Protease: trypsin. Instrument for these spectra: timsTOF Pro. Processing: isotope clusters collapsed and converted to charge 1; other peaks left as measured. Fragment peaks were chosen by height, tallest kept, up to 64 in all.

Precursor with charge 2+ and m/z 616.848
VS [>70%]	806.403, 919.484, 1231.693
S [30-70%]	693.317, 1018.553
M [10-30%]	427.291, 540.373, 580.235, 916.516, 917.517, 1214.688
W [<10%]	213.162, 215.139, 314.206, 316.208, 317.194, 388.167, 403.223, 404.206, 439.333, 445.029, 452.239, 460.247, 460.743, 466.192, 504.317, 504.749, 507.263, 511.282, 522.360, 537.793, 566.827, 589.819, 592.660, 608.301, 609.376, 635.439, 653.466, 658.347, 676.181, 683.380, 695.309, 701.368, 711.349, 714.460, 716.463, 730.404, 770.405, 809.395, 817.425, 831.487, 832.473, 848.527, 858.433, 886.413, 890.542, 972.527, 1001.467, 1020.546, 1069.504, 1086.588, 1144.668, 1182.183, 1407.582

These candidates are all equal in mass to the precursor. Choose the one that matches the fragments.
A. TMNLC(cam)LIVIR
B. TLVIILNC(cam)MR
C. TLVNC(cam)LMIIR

(B)
Matches among the b and y ions: 0 for A, 12 for B and 7 for C.

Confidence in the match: 99%
Peak identities:
466.192  y3
580.235  y4
693.317  y5
806.403  y6
919.484  y7
460.247  y7^2
1018.553  y8
215.139  b2
314.206  b3
427.291  b4
540.373  b5
653.466  b6
522.360  b5-H2O
388.167  int. LNC(cam)